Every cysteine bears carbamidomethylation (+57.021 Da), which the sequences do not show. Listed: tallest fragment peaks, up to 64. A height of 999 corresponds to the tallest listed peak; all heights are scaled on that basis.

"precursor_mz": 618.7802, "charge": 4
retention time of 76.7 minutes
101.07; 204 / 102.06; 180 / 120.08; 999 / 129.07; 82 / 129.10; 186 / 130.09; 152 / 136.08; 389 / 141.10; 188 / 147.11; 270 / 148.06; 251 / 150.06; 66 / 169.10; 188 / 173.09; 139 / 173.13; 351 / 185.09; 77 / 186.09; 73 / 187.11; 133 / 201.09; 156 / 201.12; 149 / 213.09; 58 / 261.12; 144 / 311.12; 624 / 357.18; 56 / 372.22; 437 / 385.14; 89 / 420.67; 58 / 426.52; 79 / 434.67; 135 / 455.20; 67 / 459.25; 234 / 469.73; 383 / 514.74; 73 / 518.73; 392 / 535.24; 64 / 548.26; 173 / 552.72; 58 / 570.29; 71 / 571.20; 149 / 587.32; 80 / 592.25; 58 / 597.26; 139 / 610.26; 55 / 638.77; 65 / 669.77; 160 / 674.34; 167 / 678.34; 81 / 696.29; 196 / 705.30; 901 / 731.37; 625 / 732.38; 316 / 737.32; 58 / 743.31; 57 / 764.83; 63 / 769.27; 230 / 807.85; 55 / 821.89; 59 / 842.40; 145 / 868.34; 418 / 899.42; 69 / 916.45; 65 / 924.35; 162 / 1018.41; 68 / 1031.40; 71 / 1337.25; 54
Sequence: APSEEELHGDQTDFGQGSQSPQK
Confidence: very likely
Formula: C102H154N30O42 | Calculated mass: 2471.0837 Da | Precursor mass error: +3.2 ppm | Matched intensity: 48% | Cleavages seen: 10 of 22 | Species: Homo sapiens
Fragment annotation: y1 +K at 147.11, y3 +PQ at 372.22, y4 +S at 459.25, y5 +Q at 587.32, y6 +S at 674.34, y7 +G at 731.37, y9 +GQ at 916.45, b2 +AP at 169.10, b11++ at 597.26, b13++ +TD at 705.30, y1-H2O at 129.10, y1-NH3 at 130.09, y5-NH3 at 570.29, y7-H2O++ at 357.18, y8-NH3 at 842.40, y9-NH3 at 899.42, b12-H2O++ at 638.77, b13-H2O++ at 696.29, a2 at 141.10, internal-PS at 185.09, internal-GQ at 186.09, imm(Q) at 101.07, imm(E) at 102.06, imm(F) at 120.08

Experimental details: The analysed material came from Homo sapiens. Sample details: material: colorectal tissue, microdissected cells (FFPE); clinical group: normal mucosa. The enzyme used for digestion was trypsin. MS2 fragmentation method: HCD.